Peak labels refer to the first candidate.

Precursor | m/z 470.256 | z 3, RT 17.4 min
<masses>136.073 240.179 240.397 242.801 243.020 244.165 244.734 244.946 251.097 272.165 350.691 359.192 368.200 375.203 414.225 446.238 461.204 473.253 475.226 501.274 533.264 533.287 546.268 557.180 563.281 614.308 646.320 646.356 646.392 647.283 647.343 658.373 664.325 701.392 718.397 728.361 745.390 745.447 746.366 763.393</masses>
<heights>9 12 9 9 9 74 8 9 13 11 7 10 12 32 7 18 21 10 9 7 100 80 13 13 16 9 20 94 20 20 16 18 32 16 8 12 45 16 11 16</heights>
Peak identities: y5 (533.287), y6 (664.325), y7 (763.393), b4 (533.264), y6-H2O (646.320), y7-H2O (745.390), y7-NH3 (746.366), internal MESL (461.204), Imm-Y (136.073)
Rank 1: YLQQLVMESLGK
P(correct): 90%
Lower-ranked matches: nothing close
Modifications: none
Elemental formula: C63H105N15O19S
Share of listed intensity explained: 38%
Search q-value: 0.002
Neutral mass: 1407.746 Da
Residues whose order the peaks leave open: Y1-Q4, E8-K12

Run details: Protease used: trypsin. These spectra were measured on TripleTOF 5600.